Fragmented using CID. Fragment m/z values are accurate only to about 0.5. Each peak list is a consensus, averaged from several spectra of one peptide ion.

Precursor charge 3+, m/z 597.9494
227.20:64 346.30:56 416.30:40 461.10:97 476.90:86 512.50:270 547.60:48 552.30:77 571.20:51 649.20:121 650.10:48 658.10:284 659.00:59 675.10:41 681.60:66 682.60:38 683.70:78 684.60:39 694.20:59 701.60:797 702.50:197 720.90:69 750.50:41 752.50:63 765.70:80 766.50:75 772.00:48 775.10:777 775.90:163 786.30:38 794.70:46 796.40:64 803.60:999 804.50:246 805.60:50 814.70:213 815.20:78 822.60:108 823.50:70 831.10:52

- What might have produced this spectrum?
  WGFSQYARDEYIEK
Certainty: very strong, 99%

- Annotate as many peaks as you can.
  803.60 [y13 2+]; 701.60 [y11 2+]; 775.10 [y12 2+]; 658.10 [y10 2+]; 512.50 [y8 2+]; 649.20 [y10-H2O 2+ or y10-NH3 2+]; 476.90 [y7 2+]; 552.30 [y4]; 796.40 [y6]

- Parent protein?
  Large ribosomal subunit protein uL16A (rpl1001, Q09127), residues 171 to 184; number of other genes with the same peptide: 1.

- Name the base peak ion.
  Assignment for m/z 803.60: y13 2+, i.e. the last 13 residues (GFSQYARDEYIEK), charge 2+.

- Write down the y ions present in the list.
  y4, y6, y7, y8, y10, y11, y12 and y13.

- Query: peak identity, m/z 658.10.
  m/z 658.10 represents y10 2+, namely the last 10 residues (QYARDEYIEK), charge 2+.